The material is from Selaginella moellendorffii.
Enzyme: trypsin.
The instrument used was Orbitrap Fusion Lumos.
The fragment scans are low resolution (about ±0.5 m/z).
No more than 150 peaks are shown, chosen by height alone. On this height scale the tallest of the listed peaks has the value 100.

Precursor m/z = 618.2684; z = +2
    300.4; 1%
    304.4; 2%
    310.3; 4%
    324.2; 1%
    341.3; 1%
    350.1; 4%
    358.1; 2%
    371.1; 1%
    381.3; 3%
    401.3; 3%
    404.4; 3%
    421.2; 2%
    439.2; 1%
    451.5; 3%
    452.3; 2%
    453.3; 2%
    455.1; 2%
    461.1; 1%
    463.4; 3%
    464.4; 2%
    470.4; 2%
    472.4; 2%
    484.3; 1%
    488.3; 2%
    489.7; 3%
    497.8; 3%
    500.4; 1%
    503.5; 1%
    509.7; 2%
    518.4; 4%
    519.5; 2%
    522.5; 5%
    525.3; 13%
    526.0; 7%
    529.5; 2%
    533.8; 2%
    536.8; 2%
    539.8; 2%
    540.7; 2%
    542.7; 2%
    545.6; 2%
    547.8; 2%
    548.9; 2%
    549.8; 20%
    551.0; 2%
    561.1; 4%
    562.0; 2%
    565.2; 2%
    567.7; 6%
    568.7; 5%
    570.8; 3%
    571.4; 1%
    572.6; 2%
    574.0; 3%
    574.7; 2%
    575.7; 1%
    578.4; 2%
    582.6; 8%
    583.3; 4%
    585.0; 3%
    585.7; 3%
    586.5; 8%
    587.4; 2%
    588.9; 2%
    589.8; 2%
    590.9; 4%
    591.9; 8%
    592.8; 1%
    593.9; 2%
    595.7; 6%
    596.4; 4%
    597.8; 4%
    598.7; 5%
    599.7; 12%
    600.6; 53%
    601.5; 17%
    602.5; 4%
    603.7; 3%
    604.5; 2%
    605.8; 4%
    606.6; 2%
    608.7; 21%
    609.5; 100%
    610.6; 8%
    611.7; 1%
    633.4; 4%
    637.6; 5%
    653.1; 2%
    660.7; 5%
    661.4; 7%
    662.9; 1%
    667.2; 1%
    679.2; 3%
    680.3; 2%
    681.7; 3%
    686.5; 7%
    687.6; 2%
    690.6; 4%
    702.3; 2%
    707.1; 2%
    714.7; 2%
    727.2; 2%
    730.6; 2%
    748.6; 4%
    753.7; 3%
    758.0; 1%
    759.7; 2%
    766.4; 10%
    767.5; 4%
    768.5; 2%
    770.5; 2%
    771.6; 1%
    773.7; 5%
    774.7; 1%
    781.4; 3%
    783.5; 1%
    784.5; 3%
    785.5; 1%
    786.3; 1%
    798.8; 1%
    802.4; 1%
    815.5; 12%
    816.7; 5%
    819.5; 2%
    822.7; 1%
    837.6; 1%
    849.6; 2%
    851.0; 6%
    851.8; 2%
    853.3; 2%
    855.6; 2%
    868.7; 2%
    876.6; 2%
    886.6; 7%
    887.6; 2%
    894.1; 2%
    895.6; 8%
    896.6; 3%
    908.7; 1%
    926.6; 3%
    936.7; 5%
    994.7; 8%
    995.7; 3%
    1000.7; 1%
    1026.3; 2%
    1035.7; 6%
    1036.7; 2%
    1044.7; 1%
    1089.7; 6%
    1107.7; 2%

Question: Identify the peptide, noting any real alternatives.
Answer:
- ADYAESM[Oxidation]AAYK (prob. 99%)

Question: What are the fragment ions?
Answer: 310.3 = y2, 381.3 = y3, 525.3 = y9++, 599.7 = y5, 609.5 = prec-H2O++, 637.6 = b6, 686.5 = y6, 687.6 = y6 isotope, 766.4 = b7-H2O, 767.5 = b7-H2O isotope, 784.5 = b7, 785.5 = b7 isotope, 815.5 = y7, 816.7 = y7 isotope, 855.6 = b8, 886.6 = y8, 887.6 = y8 isotope, 926.6 = b9, 1089.7 = b10

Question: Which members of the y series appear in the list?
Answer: y2, y3, y5, y6, y7, y8 and y9.

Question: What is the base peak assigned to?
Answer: The ion observed at m/z 609.5 is prec-H2O++. It represents the whole peptide after loss of water.